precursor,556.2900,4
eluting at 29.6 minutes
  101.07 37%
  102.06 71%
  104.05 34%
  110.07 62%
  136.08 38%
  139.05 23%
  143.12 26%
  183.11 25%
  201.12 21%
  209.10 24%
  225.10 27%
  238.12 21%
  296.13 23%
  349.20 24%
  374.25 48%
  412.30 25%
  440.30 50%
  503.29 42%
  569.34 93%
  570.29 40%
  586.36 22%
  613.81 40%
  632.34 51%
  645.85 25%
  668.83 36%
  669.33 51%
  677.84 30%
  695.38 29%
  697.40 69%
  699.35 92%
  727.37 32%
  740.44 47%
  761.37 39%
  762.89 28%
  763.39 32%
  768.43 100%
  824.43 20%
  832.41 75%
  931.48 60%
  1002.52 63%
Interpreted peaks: 101.07 [immonium Q]; 102.06 [immonium E]; 110.07 [immonium H]; 209.10 [internal HA]; 225.10 [internal SH]; 296.13 [internal SHA]; 349.20 [b6 2+]; 374.25 [y3]; 412.30 [a4]; 440.30 [b4]; 503.29 [y4]; 569.34 [b5]; 570.29 [y10 2+]; 613.81 [y11 2+]; 632.34 [y5]; 645.85 [b12 2+]; 668.83 [y12-H2O 2+]; 669.33 [y12-NH3 2+]; 677.84 [y12 2+]; 695.38 [b13 2+]; 697.40 [b6]; 727.37 [y13 2+]; 740.44 [a7]; 761.37 [y6]; 762.89 [y14 2+]; 763.39 [y14 2+ iso1]; 768.43 [b7]; 832.41 [y7]; 931.48 [y8]; 1002.52 [y9]
Putative IDs: {"LRGIEQAVQSHAVAEEEARK isolated at M+1": "90%"}
Modifications: none; Chemical formula: C93H157N31O32; Explained intensity: 81%; From protein: MICOS complex subunit MIC60 (IMMT, Q16891); Residues: 546-565; Measured neutral mass: 2221.131 Da (M+1 peak); Order not fixed by the main ion series: L1-I4, A18-K20

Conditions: Sample origin: Homo sapiens. Sample conditions: strain: HEK293; material: cells; extract: total proteome; method: SILAC labelling; fraction: 09. Proteolysis: trypsin. The spectra were recorded with HCD fragmentation.